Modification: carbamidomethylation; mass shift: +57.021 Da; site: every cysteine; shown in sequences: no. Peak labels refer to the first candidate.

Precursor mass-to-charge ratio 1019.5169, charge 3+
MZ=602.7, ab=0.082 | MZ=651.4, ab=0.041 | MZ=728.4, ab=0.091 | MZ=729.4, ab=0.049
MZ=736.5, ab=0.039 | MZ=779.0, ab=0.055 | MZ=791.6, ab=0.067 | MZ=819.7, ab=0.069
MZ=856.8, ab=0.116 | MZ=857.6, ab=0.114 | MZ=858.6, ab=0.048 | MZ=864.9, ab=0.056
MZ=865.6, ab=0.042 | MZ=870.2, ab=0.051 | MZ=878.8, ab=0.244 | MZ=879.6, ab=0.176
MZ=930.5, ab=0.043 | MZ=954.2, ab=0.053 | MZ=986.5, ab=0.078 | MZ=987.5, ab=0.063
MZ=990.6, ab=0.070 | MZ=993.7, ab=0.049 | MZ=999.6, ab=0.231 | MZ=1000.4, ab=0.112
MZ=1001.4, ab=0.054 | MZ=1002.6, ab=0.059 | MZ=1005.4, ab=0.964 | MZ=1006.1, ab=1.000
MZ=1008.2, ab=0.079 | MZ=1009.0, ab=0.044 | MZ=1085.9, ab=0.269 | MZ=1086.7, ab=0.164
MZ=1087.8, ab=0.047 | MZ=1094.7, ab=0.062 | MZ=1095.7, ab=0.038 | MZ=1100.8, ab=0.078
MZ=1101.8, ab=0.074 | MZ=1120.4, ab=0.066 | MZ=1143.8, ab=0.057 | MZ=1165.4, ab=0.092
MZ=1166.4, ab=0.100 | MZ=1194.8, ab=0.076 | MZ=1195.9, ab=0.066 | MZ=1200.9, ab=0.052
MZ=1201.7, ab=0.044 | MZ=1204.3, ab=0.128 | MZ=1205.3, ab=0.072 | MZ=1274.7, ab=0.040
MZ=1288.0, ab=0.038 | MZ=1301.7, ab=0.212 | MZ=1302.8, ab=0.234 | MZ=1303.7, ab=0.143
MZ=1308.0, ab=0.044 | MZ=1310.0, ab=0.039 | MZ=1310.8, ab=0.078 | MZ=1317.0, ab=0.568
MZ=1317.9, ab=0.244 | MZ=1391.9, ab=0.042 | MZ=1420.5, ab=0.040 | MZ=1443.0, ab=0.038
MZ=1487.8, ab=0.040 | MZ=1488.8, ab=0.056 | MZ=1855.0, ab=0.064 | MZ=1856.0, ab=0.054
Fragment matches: y6 at 728.4 | y8 at 986.5 | y11 at 1301.7 | y13 at 1487.8 | y18++ at 1005.4 | b10 at 990.6 | b22++ at 1100.8 | b23++ at 1165.4 | b24++ at 1200.9 | b12++ or y10++ at 602.7 | b18++ or y16++ at 878.8 | y6 isotope at 729.4 | y8 isotope at 987.5
First choice: TPARPQPAGNGRPAVVGEPFAEEAFAYTR
Probability: 0.98
Molecular formula: C136H206N40O41 | Calculated monoisotopic mass: 3055.5264 Da | Error: +0.8 ppm | Explained intensity: 27% | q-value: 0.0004 | From protein: Uncharacterized protein (CHLRE_11g477850v5, A0A2K3D8G2) | Residues: 617-645 | Organism: Chlamydomonas reinhardtii | Measured neutral mass: 3055.529 Da

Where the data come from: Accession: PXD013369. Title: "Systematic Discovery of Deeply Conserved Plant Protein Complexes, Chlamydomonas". The biological source of the sample is Chlamydomonas reinhardtii. Co-fractionation mass spectrometry (CF-MS) of Chlamydomonas reinhardtii native protein extracts, used to find conserved plant protein complexes. Whole-organism extract of strain UTEX 90 was separated by size exclusion and by ion exchange chromatography. An attempted nuclear extract of the cell-wall-less strain UTEX 2337 was separated by size exclusion. Each fraction was analysed by LC-MS/MS. Protease: trypsin. MS2 resolution: low (0.5 m/z tolerance).